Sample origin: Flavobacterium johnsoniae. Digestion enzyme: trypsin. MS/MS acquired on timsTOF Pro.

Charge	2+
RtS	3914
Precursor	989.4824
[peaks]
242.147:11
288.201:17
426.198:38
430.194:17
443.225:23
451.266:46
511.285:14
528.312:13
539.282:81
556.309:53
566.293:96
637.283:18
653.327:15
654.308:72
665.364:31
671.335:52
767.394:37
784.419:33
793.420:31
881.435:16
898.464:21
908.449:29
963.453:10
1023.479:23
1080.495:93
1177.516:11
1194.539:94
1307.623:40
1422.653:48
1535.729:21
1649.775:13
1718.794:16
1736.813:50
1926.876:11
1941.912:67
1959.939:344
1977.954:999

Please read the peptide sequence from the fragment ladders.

Precursor m/z 989.4824, charge 2+, neutral mass 1976.950 Da.

Beginning at water plus a proton (19.018), read the y ions from the C-terminus:
y2 288.201: +269.183 = possibly L/I + R
y3 451.266: +163.065 = Y
y4 566.293: +115.027 = D
y5 665.364: +99.071 = V
y6 793.420: +128.056 = Q
y7 908.449: +115.029 = D
y8 1023.479: +115.030 = D
y9 1080.495: +57.016 = G
y10 1194.539: +114.044 = N
y11 1307.623: +113.084 = L/I
y12 1422.653: +115.030 = D
y13 1535.729: +113.076 = L/I
y14 1649.775: +114.046 = N
y15 1736.813: +87.038 = S
Step from the final y ion to the whole peptide (MH+): 241.14 = possibly L/I + Q

Stepping through the b ions from the N-terminus, beginning from a proton (1.007):
b2 242.147: +241.140 = possibly L/I + Q
b4 443.225: +201.078 = possibly N + S
b5 556.309: +113.084 = L/I
b6 671.335: +115.026 = D
b7 784.419: +113.084 = L/I
b8 898.464: +114.045 = N

Together the steps give <gap 241.140>SNLDLNGDDQVDY<gap 269.183>, with each open stretch written as its mass. Leu and Ile weigh the same, so both are written L.

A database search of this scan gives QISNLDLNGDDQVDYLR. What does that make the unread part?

241.140 = QI (calculated 241.143)
269.183 = LR (calculated 269.185)
Peptide mass: 1976.944 Da (calculated).

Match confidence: almost certain, 99%
Matched peaks: y(2)+ +LR = 288.201; y(3)+ +Y = 451.266; y(4)+ +D = 566.293; y(5)+ +V = 665.364; y(6)+ +Q = 793.420; y(7)+ +D = 908.449; y(8)+ +D = 1023.479; y(9)+ +G = 1080.495; y(10)+ +N = 1194.539; y(11)+ +L = 1307.623; y(11)++ = 654.308; y(12)+ +D = 1422.653; y(13)+ +L = 1535.729; y(14)+ +N = 1649.775; y(15)+ +S = 1736.813; b(2)+ +QI = 242.147; b(4)+ +SN = 443.225; b(5)+ +L = 556.309; b(6)+ +D = 671.335; b(7)+ +L = 784.419; b(8)+ +N = 898.464; y(10)-NH3+ = 1177.516; y(15)-H2O+ = 1718.794; b(4)-NH3+ = 426.198; b(5)-NH3+ = 539.282; b(6)-H2O+ = 653.327; b(7)-NH3+ = 767.394; b(8)-NH3+ = 881.435; a(5)+ = 528.312; precursor+ = 1977.954; int(SNLD) = 430.194